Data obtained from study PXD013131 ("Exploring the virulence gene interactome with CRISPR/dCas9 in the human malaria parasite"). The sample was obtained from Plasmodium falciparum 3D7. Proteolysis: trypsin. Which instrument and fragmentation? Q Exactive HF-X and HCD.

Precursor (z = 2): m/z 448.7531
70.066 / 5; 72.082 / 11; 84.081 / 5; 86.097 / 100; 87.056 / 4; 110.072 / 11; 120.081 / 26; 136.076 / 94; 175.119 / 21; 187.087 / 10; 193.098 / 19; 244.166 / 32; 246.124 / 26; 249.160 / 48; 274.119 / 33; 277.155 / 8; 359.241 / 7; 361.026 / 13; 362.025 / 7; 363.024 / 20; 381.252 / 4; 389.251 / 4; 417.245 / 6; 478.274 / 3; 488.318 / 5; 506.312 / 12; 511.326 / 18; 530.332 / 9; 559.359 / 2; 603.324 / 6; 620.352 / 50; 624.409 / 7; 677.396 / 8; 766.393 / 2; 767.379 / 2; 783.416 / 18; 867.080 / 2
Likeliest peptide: LYNFLAR
Estimated probability: 99%
Mods: none
Chemical formula: C43H65N11O10
Theoretical neutral mass: 895.4916 Da
Intensity explained: 60%
Backbone bonds with an ion: 5 of 6
From protein: 60S ribosomal protein L18-2, putative (PF3D7_1341300, C0H5G3)
Protein positions: 32-38
Matched peaks: immonium L/I at 86.097; immonium N at 87.056; immonium F at 120.081; immonium Y at 136.076; y1 at 175.119; a2 at 249.160; b2 at 277.155; y3 at 359.241; y4 at 506.312; y5-NH3 at 603.324; y5 at 620.352; y6-NH3 at 766.393; y6 at 783.416